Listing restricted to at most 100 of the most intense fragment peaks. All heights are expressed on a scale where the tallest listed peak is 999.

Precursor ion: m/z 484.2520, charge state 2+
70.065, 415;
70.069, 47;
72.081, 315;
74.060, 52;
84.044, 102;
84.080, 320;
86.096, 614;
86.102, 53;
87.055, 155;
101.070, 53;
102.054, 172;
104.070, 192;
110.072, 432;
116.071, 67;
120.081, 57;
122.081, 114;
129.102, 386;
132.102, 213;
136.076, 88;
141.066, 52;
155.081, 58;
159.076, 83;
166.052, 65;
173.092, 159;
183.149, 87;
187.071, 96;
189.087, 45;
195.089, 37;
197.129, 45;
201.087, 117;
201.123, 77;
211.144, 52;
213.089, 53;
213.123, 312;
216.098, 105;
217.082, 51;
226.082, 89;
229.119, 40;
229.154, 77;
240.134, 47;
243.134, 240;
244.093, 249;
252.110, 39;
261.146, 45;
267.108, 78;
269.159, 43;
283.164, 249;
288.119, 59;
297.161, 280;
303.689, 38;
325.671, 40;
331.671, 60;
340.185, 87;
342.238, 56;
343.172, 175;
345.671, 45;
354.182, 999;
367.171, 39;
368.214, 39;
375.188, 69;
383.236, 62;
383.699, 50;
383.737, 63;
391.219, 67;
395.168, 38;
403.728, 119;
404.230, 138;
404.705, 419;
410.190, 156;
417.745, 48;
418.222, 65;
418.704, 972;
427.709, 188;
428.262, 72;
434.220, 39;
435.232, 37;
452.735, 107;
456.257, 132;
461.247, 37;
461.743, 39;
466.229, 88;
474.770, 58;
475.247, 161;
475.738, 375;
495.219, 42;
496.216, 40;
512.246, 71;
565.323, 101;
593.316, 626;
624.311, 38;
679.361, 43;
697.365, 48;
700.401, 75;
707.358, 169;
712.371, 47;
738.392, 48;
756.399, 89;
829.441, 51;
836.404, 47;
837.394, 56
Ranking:
#1 ADRIHNEL: very strong
Mods: none
Mass error: +1.2 ppm
Share of listed intensity explained: 53%
Bonds covered: 6 of 7
Protein: Phosphatidylinositol 4-kinase alpha (PI4KA, P42356)
Position in protein: 421-428
Precursor neutral mass: 966.489 Da
Order taken from the database: A1-D2
Peaks accounted for: b(6)++ at 354.182; b(7)++ at 418.704; b(5) at 593.316; immonium L/I at 86.096; immonium H at 110.072; precursor-NH3++ at 475.738; b(5)++ at 297.161; int. NE at 244.093; y(2)-H2O at 243.134; y(1) at 132.102; b(3) at 343.172; immonium E at 102.054; b(6) at 707.358; precursor-H2O++ at 475.247; b(7)-NH3++ at 410.190; immonium N at 87.055; b(4) at 456.257; int. NE-CO at 216.098; immonium E-H2O at 84.044; a(5) at 565.323; b(2) at 187.071; int. NE-H2O at 226.082; a(2) at 159.076; a(4) at 428.262; y(4) at 512.246; y(3) at 375.188; y(6)++ at 391.219; b(7) at 836.404; y(2) at 261.146; b(6)-NH3++ at 345.671; a(6) at 679.361; y(4)-NH3 at 495.219; int. HN at 252.110
Likely also present: AEGHTKPIL, 2+, precursor 483.28. Ions: b(2) at 201.087; y(3) at 342.238; b(4) at 395.168; b(5) at 496.216; b(6) at 624.311

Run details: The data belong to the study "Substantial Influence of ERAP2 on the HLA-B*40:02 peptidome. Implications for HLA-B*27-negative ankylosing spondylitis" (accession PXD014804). Species sampled: Homo sapiens. Sample details: strain: HMy2.C1R transfected with HLA-B*40:02; material: B lymphoblastoid cells; extract: HLA class I-bound peptides (W6/32 immunoaffinity, acid elution). The peptides were analyzed without enzymatic digestion. Instrument = Q Exactive; fragmentation = HCD.